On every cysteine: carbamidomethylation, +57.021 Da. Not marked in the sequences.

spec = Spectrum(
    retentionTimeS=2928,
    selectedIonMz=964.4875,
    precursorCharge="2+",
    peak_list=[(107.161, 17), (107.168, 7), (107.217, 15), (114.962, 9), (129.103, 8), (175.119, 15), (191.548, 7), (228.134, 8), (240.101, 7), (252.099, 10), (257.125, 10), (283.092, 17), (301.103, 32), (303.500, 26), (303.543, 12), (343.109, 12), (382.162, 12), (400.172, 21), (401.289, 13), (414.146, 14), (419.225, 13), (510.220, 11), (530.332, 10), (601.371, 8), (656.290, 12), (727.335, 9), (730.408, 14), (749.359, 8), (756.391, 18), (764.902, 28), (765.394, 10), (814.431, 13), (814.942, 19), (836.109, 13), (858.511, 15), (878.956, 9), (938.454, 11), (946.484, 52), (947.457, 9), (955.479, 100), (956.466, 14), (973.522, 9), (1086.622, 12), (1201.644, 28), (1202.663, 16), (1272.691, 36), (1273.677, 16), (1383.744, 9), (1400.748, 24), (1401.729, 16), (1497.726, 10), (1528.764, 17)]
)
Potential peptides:
- [+42.0106]-EEVQQADLDKEAEILR, 0.70
- something else, 0.30
Ion assignments: 175.119 -> y1, 401.289 -> y3, 530.332 -> y4, 601.371 -> y5, 730.408 -> y6, 858.511 -> y7, 973.522 -> y8, 1086.622 -> y9, 1201.644 -> y10, 1272.691 -> y11, 1400.748 -> y12, 764.902 -> y13^2, 814.431 -> y14^2, 878.956 -> y15^2, 301.103 -> b2, 400.172 -> b3, 656.290 -> b5, 727.335 -> b6, 756.391 -> y13-NH3^2, 283.092 -> b2-H2O, 382.162 -> b3-H2O, 510.220 -> b4-H2O, 955.479 -> p-H2O^2, 228.134 -> internal VQ, 257.125 -> internal QQ

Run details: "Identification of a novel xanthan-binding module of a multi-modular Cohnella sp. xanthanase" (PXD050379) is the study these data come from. Species: Cohnella sp. The enzyme used for digestion was trypsin. Data were collected with HCD fragmentation on Q Exactive HF.